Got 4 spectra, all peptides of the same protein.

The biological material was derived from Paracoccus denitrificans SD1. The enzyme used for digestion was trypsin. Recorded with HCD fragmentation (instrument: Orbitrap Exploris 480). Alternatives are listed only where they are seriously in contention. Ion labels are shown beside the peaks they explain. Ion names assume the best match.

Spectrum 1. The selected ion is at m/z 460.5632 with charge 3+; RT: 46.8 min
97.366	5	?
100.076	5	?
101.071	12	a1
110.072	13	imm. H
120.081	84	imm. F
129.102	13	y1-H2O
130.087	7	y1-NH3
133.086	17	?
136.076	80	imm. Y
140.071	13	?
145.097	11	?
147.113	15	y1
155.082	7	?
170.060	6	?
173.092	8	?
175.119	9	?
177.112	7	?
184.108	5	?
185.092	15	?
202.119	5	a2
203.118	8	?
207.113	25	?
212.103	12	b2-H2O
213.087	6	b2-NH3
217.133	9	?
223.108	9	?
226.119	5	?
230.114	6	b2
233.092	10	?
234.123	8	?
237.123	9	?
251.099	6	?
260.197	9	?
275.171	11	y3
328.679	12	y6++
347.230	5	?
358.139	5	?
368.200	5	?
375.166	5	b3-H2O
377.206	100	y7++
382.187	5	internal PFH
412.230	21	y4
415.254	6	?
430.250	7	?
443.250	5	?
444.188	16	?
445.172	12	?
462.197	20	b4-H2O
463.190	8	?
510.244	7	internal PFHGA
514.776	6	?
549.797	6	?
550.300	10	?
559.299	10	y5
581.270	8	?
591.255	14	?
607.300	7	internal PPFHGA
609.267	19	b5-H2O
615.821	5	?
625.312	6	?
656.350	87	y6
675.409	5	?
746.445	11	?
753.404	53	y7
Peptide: QTYSFPPFHGAK (99%)

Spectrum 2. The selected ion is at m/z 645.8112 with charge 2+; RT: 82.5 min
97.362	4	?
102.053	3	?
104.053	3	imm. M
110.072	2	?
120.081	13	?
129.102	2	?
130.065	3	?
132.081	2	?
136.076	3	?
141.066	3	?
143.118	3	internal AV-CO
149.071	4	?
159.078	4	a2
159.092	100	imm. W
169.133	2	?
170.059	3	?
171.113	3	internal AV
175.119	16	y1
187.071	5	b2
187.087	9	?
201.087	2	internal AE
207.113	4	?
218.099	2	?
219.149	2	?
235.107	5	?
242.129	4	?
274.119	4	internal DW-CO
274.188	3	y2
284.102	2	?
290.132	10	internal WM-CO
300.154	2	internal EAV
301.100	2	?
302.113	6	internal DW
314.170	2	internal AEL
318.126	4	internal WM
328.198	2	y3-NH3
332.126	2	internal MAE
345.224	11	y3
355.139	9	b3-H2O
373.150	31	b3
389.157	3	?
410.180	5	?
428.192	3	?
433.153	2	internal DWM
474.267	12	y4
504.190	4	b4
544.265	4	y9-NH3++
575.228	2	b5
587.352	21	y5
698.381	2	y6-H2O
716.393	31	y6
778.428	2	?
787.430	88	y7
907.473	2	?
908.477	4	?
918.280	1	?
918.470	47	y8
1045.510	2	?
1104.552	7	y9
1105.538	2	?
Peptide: ADWMAELEAVR (99%)

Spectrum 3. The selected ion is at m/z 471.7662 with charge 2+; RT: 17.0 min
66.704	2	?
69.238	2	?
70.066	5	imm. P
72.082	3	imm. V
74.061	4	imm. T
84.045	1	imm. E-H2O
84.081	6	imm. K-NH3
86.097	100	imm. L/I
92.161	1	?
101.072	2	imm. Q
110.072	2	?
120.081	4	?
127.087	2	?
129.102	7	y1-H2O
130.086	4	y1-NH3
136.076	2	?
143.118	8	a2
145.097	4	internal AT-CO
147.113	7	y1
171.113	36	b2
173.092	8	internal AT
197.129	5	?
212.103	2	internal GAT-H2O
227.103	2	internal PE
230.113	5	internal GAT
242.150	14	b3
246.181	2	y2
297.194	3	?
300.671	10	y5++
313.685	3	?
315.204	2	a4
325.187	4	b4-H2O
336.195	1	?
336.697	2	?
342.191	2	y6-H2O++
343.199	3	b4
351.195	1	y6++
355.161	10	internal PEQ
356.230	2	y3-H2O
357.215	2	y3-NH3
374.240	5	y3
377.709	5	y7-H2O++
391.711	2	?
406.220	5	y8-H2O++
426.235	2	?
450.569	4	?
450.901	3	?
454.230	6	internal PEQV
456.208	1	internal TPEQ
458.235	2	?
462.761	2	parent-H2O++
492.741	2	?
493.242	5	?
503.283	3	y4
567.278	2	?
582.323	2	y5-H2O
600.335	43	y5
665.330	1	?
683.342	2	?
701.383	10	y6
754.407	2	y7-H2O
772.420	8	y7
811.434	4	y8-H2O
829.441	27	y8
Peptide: LGATPEQVK (99%)

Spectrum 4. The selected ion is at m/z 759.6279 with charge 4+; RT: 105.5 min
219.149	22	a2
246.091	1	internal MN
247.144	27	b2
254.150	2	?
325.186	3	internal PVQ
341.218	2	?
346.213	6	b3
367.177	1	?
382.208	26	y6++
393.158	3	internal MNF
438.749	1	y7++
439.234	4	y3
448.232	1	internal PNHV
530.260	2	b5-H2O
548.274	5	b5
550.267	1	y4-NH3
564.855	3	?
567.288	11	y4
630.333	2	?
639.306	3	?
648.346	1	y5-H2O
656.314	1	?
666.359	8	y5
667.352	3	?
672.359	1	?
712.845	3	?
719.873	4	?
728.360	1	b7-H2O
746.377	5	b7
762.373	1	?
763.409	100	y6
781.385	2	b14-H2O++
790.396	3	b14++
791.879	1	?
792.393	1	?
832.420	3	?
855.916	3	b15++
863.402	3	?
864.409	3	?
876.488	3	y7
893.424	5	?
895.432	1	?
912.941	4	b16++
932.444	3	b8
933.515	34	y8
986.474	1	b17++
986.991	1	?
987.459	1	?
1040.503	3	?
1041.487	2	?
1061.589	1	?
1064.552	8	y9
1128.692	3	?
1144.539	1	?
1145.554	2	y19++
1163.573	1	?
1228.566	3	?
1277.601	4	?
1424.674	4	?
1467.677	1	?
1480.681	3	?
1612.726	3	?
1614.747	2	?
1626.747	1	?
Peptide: VFVSDPTWPNHVSIMNFMGLPVQTYR (99%)

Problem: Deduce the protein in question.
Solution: Aromatic-amino-acid aminotransferase (tyrB, P95468).

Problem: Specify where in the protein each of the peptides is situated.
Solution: VFVSDPTWPNHVSIMNFMGLPVQTYR (120-145), QTYSFPPFHGAK (278-289), ADWMAELEAVR (302-312), LGATPEQVK (348-356).

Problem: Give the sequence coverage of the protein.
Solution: 58/394 residues (15%).